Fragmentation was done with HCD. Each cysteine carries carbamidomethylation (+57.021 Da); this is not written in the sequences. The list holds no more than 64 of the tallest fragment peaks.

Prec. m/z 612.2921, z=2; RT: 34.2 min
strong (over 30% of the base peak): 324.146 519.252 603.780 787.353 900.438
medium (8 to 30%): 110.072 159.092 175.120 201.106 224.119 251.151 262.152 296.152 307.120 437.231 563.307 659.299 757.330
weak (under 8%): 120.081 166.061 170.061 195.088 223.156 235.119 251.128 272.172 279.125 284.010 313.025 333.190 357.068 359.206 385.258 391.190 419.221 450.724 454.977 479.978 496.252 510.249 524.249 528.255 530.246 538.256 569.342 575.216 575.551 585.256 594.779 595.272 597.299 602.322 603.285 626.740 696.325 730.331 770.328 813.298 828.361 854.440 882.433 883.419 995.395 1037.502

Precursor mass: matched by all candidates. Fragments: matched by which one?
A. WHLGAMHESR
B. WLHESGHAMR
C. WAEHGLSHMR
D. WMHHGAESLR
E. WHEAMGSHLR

It is A, WHLGAMHESR.

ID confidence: 99%
Peak annotations: y8 = 900.438, b2 = 324.146, y7 = 787.353, y9^2+ = 519.252, p-NH3^2+ = 603.780, b3 = 437.231, y2 = 262.152, H immonium = 110.072, W immonium = 159.092, int(HL) = 251.151, y1 = 175.120, a2 = 296.152, y5 = 659.299, int(HL-CO) = 223.156, y4 = 528.255, y6 = 730.331, y9 = 1037.502, y8^2+ = 450.724, y7-NH3 = 770.328, y8-NH3 = 883.419, p-H2O^2+ = 603.285, b3-H2O = 419.221, y8-H2O = 882.433, b6 = 696.325